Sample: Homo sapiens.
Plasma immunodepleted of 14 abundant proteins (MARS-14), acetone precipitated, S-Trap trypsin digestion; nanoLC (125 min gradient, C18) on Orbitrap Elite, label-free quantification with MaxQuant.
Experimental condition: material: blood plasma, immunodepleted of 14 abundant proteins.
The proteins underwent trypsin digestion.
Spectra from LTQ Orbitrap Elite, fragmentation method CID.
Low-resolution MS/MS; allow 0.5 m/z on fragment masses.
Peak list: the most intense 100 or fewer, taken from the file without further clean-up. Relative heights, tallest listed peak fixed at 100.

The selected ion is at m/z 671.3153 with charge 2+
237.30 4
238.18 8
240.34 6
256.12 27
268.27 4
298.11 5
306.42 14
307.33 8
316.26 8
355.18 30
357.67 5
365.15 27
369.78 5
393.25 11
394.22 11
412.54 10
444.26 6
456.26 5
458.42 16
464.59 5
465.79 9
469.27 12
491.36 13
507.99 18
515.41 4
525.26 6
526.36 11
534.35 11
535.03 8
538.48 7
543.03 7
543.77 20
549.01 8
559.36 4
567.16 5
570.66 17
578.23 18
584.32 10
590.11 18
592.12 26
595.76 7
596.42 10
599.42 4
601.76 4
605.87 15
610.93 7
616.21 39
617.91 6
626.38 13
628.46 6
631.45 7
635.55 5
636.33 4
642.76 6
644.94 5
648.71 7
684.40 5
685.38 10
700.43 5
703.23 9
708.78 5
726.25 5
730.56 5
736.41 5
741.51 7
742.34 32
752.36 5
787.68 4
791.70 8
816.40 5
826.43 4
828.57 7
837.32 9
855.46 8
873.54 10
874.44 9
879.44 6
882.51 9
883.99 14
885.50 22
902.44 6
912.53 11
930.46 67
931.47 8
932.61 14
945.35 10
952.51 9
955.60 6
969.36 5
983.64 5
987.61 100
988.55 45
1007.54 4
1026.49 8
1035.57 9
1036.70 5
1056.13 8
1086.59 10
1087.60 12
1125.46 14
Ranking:
#1 [Formyl]-INVGGGLSGDHC[Carbamidomethyl]K (confidence 0.85)
Modified residues: formylation on the N-terminus and carbamidomethylation on C12; Monoisotopic mass: 1340.6143 Da; Precursor mass error: +1.3 ppm; Share of listed intensity explained: 38%; Bond coverage: 10 of 12; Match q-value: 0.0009; Source protein: Complement component C8 alpha chain (C8A, P07357); Position in protein: 388-400; Residues the ladder does not order: I1-N2, C12-K13
Matched peaks: 444.26 y3, 559.36 y4, 616.21 y5, 703.23 y6, 816.40 y7, 873.54 y8, 930.46 y9, 465.79 y9++, 987.61 y10, 1086.59 y11, 543.77 y11++, 256.12 b2, 355.18 b3, 469.27 b5, 526.36 b6, 1035.57 b11, 969.36 y10-H2O, 238.18 b2-H2O, 1007.54 a11, 931.47 y9 isotope, 988.55 y10 isotope, 1036.70 b11 isotope